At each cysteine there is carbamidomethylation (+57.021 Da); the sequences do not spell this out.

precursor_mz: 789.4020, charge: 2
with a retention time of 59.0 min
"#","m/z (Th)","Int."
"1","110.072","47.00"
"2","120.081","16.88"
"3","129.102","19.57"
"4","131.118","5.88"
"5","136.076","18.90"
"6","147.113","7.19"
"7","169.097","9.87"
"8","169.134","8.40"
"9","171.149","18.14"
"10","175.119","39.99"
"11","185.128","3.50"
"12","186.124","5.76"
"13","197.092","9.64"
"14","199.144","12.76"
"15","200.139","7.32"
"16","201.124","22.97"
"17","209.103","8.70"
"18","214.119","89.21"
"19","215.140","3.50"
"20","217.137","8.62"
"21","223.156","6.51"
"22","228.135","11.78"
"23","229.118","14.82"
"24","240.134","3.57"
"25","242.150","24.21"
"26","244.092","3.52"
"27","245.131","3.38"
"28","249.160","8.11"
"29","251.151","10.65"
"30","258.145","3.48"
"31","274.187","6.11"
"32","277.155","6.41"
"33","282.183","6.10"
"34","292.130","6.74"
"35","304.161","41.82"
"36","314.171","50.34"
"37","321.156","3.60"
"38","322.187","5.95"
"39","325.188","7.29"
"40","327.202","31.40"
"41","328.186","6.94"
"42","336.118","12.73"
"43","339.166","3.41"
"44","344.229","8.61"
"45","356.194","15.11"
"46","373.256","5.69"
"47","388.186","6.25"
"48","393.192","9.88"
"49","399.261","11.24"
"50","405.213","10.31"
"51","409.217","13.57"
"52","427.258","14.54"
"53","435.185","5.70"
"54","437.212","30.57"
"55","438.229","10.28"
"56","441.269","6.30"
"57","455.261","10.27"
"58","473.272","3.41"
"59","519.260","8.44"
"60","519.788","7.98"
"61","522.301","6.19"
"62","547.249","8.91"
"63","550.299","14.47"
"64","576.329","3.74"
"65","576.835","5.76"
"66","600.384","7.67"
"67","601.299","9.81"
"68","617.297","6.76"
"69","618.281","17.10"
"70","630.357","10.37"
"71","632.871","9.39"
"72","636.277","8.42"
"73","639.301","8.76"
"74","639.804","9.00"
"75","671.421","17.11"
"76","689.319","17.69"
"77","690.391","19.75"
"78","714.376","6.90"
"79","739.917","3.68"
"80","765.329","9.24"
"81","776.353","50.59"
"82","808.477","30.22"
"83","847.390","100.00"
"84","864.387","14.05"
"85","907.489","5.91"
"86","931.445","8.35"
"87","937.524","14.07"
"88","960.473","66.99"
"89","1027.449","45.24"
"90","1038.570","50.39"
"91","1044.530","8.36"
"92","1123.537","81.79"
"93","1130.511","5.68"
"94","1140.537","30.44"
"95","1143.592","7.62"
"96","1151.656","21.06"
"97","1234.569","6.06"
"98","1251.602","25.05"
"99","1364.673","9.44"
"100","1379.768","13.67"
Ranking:
1) VNLQYIASAAQDER - 0.99
PTMs: none
Calculated mass: 1576.7845 Da
Matched intensity: 47%
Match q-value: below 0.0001
Protein's organism: Myxococcus xanthus
Residues the ladder does not order: V1-N2, Q11-D12
Explained peaks:
136.076,immonium Y
175.119,y1
185.128,int IA
186.124,a2
197.092,b2-NH3
200.139,int NL-CO
214.119,b2
228.135,int NL
242.150,int LQ
244.092,int QD
249.160,int YI-CO
277.155,int YI
292.130,int QY
304.161,y2
327.202,b3
356.194,int NLQ
405.213,int LQY
438.229,b4-NH3
455.261,b4
547.249,y4
601.299,b5-NH3
617.297,y11-H2O 2+
618.281,y5
689.319,y6
714.376,b6-NH3
776.353,y7
847.390,y8
960.473,y9
1123.537,y10
1234.569,y11-NH3
1251.602,y11
1364.673,y12
Likely also present: VVDLLTEHAQVVVR, 2+, precursor 789.45. Ions: b2 199.144, y2 274.187, b3 314.171, y3 373.256, b4 427.258, y5 600.384, y6 671.421, y7 808.477, b8 907.489, y8 937.524, y9 1038.570, y10 1151.656, y12 1379.768

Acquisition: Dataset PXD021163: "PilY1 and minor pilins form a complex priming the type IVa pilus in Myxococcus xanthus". Derived from Myxococcus xanthus DK 1622. Sample details: strain: DK1622 derivative. Enzymatic digestion was performed using trypsin. Recorded on Q Exactive.